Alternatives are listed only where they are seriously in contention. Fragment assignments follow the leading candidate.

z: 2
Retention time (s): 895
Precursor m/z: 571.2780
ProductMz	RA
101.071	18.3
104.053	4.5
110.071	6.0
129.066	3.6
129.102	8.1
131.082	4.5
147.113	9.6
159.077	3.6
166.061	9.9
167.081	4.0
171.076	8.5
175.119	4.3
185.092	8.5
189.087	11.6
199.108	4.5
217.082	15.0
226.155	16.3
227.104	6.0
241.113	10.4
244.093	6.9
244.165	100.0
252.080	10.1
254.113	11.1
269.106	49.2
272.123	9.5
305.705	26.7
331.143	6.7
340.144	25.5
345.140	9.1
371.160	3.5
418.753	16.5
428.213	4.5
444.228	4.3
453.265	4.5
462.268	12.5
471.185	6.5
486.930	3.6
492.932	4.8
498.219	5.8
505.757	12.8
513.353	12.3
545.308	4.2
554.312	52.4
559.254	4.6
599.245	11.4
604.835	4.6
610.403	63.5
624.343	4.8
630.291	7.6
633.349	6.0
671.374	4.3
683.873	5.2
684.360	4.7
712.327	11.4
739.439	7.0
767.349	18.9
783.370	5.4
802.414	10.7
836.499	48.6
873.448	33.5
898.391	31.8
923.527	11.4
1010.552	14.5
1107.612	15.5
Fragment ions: [(147.113, "y1"), (244.165, "y2"), (671.374, "y6"), (802.414, "y7"), (873.448, "y8"), (505.757, "y9(2+)"), (269.106, "b2"), (340.144, "b3"), (471.185, "b4"), (599.245, "b5"), (712.327, "b6"), (783.370, "b7"), (898.391, "b8"), (129.102, "y1-H2O"), (226.155, "y2-H2O"), (241.113, "a2"), (331.143, "int. AMQ"), (428.213, "int. QLAD"), (444.228, "int. AMQL"), (101.071, "imm(Q)"), (104.053, "imm(M)"), (110.071, "imm(H)")]
Candidates, best first:
#1 MHAMQLADPK (confidence 99%)
PTMs: none
Calculated monoisotopic mass: 1140.5420 Da
Intensity explained: 44%
Bonds covered: 9 of 9
Protein's organism: Akkermansia muciniphila
Precursor neutral mass: 1140.541 Da
Order not shown by the fragments: none
Probably mixed in: TDQTGTPSSPEPPKLR (3+), giving y1 175.119, b2 217.082, b3 345.140, y4 513.353, y5 610.403, y7 836.499, y8 923.527, y10 1107.612

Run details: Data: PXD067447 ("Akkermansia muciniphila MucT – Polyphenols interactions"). The sample material stems from Akkermansia muciniphila ATCC BAA-835. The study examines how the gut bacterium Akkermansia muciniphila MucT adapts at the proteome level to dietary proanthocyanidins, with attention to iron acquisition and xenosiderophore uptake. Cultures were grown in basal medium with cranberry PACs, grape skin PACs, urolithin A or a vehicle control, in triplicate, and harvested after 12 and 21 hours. Experimental condition: strain: MucT (ATCC BAA-835); material: cells; medium: basal medium; treatment: vehicle control; time: 21 h. Enzymatic digestion was performed using trypsin. Tandem mass spectra were obtained on Orbitrap Exploris 480 by means of HCD fragmentation.